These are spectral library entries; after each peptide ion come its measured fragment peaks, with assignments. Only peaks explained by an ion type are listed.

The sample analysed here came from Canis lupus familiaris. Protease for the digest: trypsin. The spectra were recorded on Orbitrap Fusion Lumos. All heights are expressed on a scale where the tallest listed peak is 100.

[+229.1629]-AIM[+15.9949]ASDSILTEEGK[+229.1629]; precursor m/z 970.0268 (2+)
picco 230.170: 100 intact tag
picco 273.212: 51 a1
picco 301.207: 69 b1
picco 376.277: 34 y1
picco 386.296: 77 a2
picco 414.292: 66 b2
picco 433.297: 51 y2
picco 497.328: 21 b3-CH4SO
picco 562.338: 21 y3
picco 691.383: 19 y4
picco 792.433: 33 y5
picco 905.519: 23 y6
Probability: 0.99

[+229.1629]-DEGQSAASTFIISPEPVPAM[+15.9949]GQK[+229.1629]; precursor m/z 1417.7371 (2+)
picco 230.170: 37 intact tag
picco 345.198: 14 b1
picco 561.356: 25 y3
picco 644.395: 16 y4-CH4SO
picco 659.321: 16 b4
picco 718.362: 15 a5
picco 746.352: 29 b5
picco 812.483: 100 y6-CH4SO
picco 817.389: 26 b6
picco 876.482: 30 y6
picco 888.427: 39 b7
picco 975.461: 20 b8
picco 1008.602: 29 y8-CH4SO
picco 1048.514: 14 a9
picco 1076.503: 23 b9
picco 1205.567: 15 b10-H2O
picco 1223.576: 35 b10
picco 1234.703: 22 y10-CH4SO
picco 1321.732: 14 y11-CH4SO
picco 1336.657: 29 b11
picco 1536.779: 17 b13
Probability: 0.99